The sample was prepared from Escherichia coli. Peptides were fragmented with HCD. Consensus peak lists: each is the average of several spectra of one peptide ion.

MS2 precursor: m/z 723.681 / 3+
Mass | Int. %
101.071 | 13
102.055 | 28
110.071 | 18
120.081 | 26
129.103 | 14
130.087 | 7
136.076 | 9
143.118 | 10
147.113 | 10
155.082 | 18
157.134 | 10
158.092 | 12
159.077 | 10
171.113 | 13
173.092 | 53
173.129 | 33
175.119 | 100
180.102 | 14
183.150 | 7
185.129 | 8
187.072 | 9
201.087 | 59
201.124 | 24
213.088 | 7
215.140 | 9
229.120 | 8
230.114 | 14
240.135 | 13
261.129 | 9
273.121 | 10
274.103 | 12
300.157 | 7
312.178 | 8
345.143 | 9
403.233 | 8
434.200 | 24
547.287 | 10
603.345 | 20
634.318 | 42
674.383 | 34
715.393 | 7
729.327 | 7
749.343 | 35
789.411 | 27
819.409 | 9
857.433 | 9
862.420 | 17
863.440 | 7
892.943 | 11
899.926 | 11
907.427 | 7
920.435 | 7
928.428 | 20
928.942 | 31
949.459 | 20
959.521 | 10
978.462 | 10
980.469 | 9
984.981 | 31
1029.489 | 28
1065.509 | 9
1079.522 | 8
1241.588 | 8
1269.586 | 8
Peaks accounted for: y1 at 175.119, y4 at 434.200, y5 at 547.287, y6 at 634.318, y7 at 749.343, y8 at 862.420, y9 at 949.459, y16²⁺ at 899.926, y17²⁺ at 928.428, y18²⁺ at 984.981, b2 at 201.087, y1-NH3 at 158.092, y2-NH3 at 273.121, a2 at 173.092, internal LG-CO at 143.118, internal GT at 159.077, internal LG at 171.113, internal SL-CO at 173.129, internal SL at 201.124, internal LD at 229.120, internal TQ at 230.114, internal ELG at 300.157, Imm-Q at 101.071, Imm-E at 102.055, y17²⁺ isotope at 928.942
Best match: AELGTQLNELESLDSLGSDR + a sodium ion in place of a proton (+21.982 Da) (site open)
How sure: near certain, 99%
Other candidates: none found
Organism: Escherichia coli